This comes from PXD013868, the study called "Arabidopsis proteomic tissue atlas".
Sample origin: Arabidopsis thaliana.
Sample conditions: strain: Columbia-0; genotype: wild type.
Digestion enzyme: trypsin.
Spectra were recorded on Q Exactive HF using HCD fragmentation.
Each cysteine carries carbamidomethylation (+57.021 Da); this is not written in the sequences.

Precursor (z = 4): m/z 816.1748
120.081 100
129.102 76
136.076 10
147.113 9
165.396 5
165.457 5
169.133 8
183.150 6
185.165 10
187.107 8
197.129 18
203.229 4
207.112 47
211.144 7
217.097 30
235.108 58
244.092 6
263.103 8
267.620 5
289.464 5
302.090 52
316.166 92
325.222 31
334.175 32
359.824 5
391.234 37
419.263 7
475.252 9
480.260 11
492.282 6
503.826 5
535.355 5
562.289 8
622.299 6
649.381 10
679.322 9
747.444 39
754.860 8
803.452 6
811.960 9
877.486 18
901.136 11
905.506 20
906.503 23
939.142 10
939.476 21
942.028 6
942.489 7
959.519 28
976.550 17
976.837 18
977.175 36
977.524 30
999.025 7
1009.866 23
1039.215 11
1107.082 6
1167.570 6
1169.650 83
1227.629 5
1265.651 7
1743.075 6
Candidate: FSVLDFVDKDVNEMEPVKPLPLEQTPFK 99%
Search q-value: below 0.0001
Measured neutral mass: 3260.670 Da
Residues whose order the peaks leave open: F1-S2, F6-V7, D8-V11, N12-E13, P16-V17, P19-L20, P21-Q24, P26-F27
Fragment annotation:
y(1) +K	147.113
y(3) +PF	391.234
y(4) +T	492.282
y(8)	959.519
y(8) 2+	480.260
y(10) +PL	1169.650
y(11) 2+ +K	649.381
y(13) 2+ +PV	747.444
y(14) 2+ +E	811.960
y(15) 2+ +M	877.486
y(17) 2+ +NE	999.025
y(21) 2+	1227.629
y(24) 3+ +DFV	939.142
y(25) 3+ +L	976.837
y(26) 3+ +V	1009.866
b(2) +FS	235.108
b(3) +V	334.175
b(5) +LD	562.289
b(11)	1265.651
b(13) 2+ +NE	754.860
b(27) 3+	1039.215
y(1)-H2O	129.102
y(4)-NH3	475.252
y(8)-NH3	942.489
y(14)-NH3 2+	803.452
b(2)-H2O	217.097
b(3)-H2O	316.166
a(2)	207.112
internal PV-CO	169.133
internal PL-CO	183.150
internal SV	187.107
internal PV	197.129
internal PL	211.144
internal NE	244.092
internal DF	263.103
internal PVK	325.222
imm F	120.081
y(24) 3+ M+1	939.476
y(25) 3+ M+1	977.175